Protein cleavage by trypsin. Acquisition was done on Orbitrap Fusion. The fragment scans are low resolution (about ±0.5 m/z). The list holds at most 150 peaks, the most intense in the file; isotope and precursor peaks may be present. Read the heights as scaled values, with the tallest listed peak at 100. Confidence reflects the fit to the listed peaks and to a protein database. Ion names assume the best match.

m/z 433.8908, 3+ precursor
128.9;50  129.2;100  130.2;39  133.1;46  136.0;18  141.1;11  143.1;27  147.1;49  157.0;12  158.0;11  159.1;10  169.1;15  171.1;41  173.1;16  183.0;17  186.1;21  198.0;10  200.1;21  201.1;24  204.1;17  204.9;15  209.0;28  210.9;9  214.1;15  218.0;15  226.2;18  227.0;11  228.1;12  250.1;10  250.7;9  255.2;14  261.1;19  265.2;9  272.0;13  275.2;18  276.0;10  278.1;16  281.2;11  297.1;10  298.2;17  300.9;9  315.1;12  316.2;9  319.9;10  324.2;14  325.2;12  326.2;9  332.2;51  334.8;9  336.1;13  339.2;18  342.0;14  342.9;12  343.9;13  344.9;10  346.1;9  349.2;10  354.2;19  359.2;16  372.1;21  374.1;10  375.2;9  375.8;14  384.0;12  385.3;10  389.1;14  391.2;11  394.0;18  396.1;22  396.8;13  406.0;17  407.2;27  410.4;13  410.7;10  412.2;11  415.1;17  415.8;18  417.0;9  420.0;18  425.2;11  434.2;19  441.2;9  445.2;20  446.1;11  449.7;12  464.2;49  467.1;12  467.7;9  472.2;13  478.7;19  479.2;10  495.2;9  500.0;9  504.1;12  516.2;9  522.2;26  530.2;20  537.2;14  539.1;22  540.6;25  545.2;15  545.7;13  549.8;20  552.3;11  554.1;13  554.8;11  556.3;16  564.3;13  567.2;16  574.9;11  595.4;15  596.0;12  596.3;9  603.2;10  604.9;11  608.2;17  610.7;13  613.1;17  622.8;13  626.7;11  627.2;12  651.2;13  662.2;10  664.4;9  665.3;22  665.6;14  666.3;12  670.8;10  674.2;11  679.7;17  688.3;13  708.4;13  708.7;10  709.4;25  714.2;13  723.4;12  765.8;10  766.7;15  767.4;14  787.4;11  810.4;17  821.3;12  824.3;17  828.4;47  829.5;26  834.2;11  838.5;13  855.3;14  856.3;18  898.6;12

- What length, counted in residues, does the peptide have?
  Length: 11 residues.

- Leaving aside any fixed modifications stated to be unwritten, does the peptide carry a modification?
  Modifications to report: none.

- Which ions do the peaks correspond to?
  147.1 → y1
332.2 → y3
445.2 → y4
608.2 → y5
665.3 → y6
828.4 → y7
472.2 → b4
129.2 → y1-H2O
201.1 → a2 or y2-NH3
136.0 → immonium Y
829.5 → y7 M+1

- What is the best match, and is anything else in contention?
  {"IDDKYGYINAK": "high, 99%"}

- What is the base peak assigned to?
  Identity of m/z 129.2: y1-H2O - the last residue (K), charge 1+ after loss of water.